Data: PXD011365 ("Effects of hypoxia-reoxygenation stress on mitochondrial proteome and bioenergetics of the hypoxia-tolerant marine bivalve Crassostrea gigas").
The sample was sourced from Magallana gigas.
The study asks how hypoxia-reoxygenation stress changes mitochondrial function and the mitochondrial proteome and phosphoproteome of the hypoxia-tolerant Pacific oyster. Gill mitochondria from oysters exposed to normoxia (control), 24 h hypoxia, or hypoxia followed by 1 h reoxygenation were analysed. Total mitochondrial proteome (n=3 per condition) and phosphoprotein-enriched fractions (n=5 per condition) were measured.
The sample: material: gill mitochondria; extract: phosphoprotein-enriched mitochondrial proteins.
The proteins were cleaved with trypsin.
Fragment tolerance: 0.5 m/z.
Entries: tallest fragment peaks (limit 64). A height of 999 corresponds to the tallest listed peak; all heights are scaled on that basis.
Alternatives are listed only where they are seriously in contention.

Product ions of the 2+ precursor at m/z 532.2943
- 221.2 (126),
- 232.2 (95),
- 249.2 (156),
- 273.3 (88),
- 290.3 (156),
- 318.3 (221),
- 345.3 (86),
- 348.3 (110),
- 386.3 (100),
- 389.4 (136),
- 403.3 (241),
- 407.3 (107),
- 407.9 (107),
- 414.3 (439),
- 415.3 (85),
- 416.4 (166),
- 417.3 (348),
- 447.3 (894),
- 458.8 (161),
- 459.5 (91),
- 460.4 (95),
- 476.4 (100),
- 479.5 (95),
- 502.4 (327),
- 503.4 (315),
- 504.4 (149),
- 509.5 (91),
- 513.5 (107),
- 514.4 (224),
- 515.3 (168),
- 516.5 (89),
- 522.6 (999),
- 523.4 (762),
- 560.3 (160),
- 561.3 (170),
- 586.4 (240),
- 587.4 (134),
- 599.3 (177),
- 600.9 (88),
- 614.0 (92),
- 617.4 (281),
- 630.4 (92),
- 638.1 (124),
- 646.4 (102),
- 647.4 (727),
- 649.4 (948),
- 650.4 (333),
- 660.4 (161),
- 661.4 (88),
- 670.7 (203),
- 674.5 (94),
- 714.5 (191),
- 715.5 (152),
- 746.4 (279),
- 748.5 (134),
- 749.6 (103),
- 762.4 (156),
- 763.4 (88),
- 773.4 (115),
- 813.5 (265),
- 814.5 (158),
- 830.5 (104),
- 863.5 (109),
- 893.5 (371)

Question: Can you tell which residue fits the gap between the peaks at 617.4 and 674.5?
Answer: The residue mass of glycine (G) is 57.0, which matches the gap of 57.1.

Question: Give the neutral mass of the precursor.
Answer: Applying (m/z − 1.00728) × 2 yields 1062.574 Da.

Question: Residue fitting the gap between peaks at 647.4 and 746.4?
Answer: The distance between the peaks is 99.0, which fits the residue mass of valine (V), 99.1.

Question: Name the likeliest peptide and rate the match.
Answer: GIFVSLGENK, probability 99%

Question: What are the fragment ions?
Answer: a_3 = 290.3, b_3 = 318.3, a_4 = 389.4, b_4 = 417.3, y_4 = 447.3, y_5 = 560.3, b_6 = 617.4, y_6-NH3 = 630.4, y_6 = 647.4, b_7 = 674.5, y_7 = 746.4, y_8 = 893.5